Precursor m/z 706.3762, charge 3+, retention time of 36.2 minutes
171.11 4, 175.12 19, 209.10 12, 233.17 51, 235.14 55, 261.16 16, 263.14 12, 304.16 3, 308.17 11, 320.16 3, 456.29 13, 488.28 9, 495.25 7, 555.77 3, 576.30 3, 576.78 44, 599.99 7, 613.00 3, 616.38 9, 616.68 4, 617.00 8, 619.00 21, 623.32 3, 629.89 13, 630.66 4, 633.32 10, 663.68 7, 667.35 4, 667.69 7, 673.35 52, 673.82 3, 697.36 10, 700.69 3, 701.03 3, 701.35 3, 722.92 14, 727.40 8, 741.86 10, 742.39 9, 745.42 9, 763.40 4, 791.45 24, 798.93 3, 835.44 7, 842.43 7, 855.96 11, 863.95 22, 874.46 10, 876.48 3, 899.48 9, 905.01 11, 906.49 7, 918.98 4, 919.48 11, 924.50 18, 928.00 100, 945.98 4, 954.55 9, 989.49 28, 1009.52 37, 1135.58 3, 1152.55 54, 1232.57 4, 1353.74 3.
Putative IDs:
1. VYGSEHADILRVPFRTEK (probable, 90%)
Formula: C95H149N27O28
Theoretical neutral mass: 2116.1065 Da
Cleavages seen: 7 of 17
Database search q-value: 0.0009
Precursor neutral mass: 2116.107 Da
Order not shown by the fragments: A7-D8, I9-K18
Fragment matches:
629.89 y10++
722.92 y12++ +AD
791.45 y13++ +H
855.96 y14++ +E
899.48 y15++ +S
599.99 y15+++
928.00 y16++ +G
619.00 y16+++
1009.52 y17++ +Y
673.35 y17+++
263.14 b2 +VY
320.16 b3 +G
918.98 y16-H2O++
919.48 y16-NH3++
235.14 a2

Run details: Digested with trypsin. Analysis was carried out on Q Exactive HF.